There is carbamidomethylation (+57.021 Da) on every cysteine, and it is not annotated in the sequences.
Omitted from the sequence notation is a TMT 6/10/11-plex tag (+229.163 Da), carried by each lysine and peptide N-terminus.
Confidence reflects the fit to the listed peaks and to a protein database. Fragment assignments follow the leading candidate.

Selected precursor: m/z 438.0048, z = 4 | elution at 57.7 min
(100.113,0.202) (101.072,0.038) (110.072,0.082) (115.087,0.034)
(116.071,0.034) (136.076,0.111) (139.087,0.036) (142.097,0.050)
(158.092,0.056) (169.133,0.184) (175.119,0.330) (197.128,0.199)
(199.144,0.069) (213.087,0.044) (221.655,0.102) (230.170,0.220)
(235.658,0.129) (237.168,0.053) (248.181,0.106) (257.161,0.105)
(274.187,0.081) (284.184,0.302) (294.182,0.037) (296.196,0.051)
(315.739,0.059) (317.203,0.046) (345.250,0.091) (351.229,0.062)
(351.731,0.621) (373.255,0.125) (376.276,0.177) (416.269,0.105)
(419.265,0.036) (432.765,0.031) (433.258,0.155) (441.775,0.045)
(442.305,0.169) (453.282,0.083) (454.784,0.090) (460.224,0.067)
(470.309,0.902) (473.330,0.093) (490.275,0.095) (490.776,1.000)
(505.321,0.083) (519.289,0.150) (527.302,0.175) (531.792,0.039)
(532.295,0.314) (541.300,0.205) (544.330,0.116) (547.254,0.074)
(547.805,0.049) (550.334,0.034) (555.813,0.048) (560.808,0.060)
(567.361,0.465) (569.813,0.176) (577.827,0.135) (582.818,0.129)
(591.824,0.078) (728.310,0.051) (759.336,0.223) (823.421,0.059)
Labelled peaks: y1 = 175.12, y2 = 274.19, y3 = 373.26, y4 = 470.31, y4^2 = 235.66, y5 = 567.36, y5^2 = 284.18, b2^2 = 351.73, b3^2 = 433.26, b4^2 = 490.78, b5^2 = 541.30, b6^2 = 591.82, y1-17 = 158.09, y2-17 = 257.16, y4-17 = 453.28, y5-17 = 550.33, b5-18^2 = 532.30, b6-18^2 = 582.82, internal PV-28 = 169.13, internal PV = 197.13, internal VV = 199.14, internal PPV = 294.18, internal PVV = 296.20, immonium Y = 136.08, cleaved tag = 230.17
Possible sequences: {"KDYDTTPPVVR": "99%"}
Modifications: only the fixed ones | Molecular formula: C73[13C]8H131N17[15N]2O23 | Theoretical neutral mass: 1747.9874 Da | Matched intensity: 64% | Bond coverage: 9 of 10 | Order taken from the database: K1-D2

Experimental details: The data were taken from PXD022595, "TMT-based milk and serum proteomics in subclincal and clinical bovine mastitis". organism=Bos taurus. The sample: material: serum. Digestion protease: trypsin. Source instrument: Q Exactive.